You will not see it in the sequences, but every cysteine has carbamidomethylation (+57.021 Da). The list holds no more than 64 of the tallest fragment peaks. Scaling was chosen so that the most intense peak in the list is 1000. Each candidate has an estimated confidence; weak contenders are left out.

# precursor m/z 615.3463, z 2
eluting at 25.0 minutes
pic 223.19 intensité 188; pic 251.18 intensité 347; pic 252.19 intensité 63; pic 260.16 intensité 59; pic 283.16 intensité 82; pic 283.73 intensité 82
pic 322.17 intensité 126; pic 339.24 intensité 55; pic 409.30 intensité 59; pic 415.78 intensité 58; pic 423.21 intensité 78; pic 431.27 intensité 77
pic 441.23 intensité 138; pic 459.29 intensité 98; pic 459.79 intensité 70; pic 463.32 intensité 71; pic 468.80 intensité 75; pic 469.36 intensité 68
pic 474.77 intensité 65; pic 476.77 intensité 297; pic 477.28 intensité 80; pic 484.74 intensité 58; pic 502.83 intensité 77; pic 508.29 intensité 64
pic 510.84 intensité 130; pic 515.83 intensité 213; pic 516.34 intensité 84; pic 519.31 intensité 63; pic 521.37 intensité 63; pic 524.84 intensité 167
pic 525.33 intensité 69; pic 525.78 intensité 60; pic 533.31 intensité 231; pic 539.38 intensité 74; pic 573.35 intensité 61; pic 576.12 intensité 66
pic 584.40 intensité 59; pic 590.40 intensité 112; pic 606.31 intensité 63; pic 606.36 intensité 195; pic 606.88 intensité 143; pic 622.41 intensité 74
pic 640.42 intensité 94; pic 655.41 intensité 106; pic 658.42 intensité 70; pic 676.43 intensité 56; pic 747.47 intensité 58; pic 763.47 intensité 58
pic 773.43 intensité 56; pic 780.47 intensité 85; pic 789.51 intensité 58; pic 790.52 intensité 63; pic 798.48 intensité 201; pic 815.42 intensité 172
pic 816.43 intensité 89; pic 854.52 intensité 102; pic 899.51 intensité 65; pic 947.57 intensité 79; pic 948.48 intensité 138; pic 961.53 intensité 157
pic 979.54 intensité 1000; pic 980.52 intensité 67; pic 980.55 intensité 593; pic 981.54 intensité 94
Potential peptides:
1) HLPKLSITGTY (99%)
PTMs: none
Chemical formula: C57H92N14O16
Theoretical neutral mass: 1228.6816 Da
Matched intensity: 37%
Backbone bonds with an ion: 5 of 10
Protein: Alpha-1-antitrypsin (SERPINA1, P01009)
Species: Homo sapiens
Measured neutral mass: 1228.678 Da
Order taken from the database: H1-L2, P3-S6, T8-G9
Marked peaks: y9 = 979.54, b2 = 251.18, precursor-18^2 = 606.36, a2 = 223.19, b10^2 = 524.84, y9-18 = 961.53, y4 = 441.23, y3-18 = 322.17, b4-17 = 459.29, y2 = 283.16, b9 = 947.57, y4-18 = 423.21, b6-18 = 658.42, y9 13C = 980.52, b7 = 789.51, b6 = 676.43

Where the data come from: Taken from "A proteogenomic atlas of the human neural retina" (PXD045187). This sample is of Homo sapiens origin. Experimental condition: material: neural retina; clinical group: healthy (no visual impairment). Enzyme: chymotrypsin. Instrument | timsTOF Pro 2. Fragments were measured at unit resolution, so match them within 0.5 m/z.